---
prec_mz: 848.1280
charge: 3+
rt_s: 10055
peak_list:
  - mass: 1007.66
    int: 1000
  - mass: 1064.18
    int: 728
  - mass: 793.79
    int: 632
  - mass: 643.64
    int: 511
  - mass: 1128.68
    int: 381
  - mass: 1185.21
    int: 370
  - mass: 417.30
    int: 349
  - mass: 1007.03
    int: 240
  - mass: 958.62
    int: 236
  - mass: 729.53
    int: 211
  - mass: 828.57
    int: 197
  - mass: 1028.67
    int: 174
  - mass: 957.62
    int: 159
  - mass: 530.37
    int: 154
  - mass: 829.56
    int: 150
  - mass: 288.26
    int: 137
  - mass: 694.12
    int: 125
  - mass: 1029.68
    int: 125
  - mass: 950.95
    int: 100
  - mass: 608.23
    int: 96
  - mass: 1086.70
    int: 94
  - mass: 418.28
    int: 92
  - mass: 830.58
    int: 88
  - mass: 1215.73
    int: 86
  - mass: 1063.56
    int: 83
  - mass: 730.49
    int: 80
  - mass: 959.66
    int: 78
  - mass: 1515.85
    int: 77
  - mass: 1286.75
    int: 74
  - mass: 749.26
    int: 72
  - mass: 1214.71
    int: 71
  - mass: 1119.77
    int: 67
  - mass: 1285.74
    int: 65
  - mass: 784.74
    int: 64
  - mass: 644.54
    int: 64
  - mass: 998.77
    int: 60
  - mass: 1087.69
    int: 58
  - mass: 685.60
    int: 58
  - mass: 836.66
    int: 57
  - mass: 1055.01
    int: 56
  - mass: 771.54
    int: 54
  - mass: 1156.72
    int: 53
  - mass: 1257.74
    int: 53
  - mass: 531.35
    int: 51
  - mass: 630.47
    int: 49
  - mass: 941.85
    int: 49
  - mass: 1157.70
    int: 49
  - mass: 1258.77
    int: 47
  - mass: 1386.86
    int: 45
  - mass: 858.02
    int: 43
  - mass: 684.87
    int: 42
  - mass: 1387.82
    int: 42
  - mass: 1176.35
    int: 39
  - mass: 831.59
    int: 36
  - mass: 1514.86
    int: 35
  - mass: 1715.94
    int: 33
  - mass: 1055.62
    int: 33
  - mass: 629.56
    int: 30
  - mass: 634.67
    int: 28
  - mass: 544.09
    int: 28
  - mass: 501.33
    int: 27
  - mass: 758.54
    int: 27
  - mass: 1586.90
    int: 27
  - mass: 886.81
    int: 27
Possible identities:
- [TMT6plex]-ASLEVTQQQATQAEGQLLELR | 0.99
Mods: a TMT 6/10/11-plex tag on the N-terminus
Molecular formula: C105[13C]4H185N30[15N]O38
Theoretical neutral mass: 2541.3601 Da
Precursor mass error: +0.8 ppm
Share of listed intensity explained: 54%
Backbone bonds with an ion: 16 of 20
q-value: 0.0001
Neutral mass: 2541.362 Da
Residues whose order the peaks leave open: A1-L3, T6-Q7, L20-R21
Annotated peaks: y2 at 288.26; y3 at 417.30; y3 M+1 at 418.28; b3 at 501.33; y4 at 530.37; y4 M+1 at 531.35; y11²⁺ at 629.56; b4 at 630.47; b10²⁺ or y5 at 643.64; b11²⁺ at 694.12; b5 at 729.53; b5 M+1 at 730.49; y6 at 771.54; b13²⁺ at 793.79; y7 at 828.57; b14²⁺ at 858.02; b16²⁺ at 950.95; y8 at 957.62; b7 at 958.62; b7 M+1 at 959.66; b17²⁺ at 1007.03; y9 at 1028.67; y9 M+1 at 1029.68; b18²⁺ at 1063.56; b8 at 1086.70; b8 M+1 at 1087.69; y10 at 1156.72; y10 M+1 at 1157.70; b9 at 1214.71; y11 at 1257.74; y11 M+1 at 1258.77; b10 at 1285.74; b11 at 1386.86; b11 M+1 at 1387.82; b12 at 1514.86

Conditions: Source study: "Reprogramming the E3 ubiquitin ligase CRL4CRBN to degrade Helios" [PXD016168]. The origin of the sample is Homo sapiens. Conditions of this sample: run type: fraction series; strain: Jurkat; material: cells; health: T-cell acute lymphoblastic leukemia cell line; time: 4 hours; tmt channels: vehicle (DMSO) x3, ALV1 1 µM, ALV2 1 µM; fraction: 21. The sample was digested using trypsin. Note that the data were acquired on Orbitrap Fusion Lumos with CID fragmentation. Fragment m/z values are accurate only to about 0.5.